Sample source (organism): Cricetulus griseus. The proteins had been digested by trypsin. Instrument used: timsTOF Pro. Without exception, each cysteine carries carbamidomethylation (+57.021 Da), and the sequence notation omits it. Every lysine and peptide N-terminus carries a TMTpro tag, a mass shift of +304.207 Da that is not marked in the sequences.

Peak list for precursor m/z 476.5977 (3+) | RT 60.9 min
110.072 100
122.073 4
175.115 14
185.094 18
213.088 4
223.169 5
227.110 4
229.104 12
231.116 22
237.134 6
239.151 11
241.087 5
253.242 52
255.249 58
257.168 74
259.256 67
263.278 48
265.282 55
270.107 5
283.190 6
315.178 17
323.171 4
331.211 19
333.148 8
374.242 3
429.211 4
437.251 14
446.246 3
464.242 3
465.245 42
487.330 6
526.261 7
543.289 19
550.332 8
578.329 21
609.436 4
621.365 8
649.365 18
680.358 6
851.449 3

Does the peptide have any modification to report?
No, nothing to report.

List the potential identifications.
- CLAVHPDGVR | secure, 99%

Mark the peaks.
y3 331.211, y5 543.289, b1 465.245, b2 578.329, b3 649.365, y4-NH3 429.211, y5-NH3 526.261, a1 437.251, a2 550.332, a3 621.365, int. PDG 270.107, immonium H 110.072

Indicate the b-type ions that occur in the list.
b1, b2 and b3.

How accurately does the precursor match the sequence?
theoretical_mz=476.5965; error=+2.6 ppm.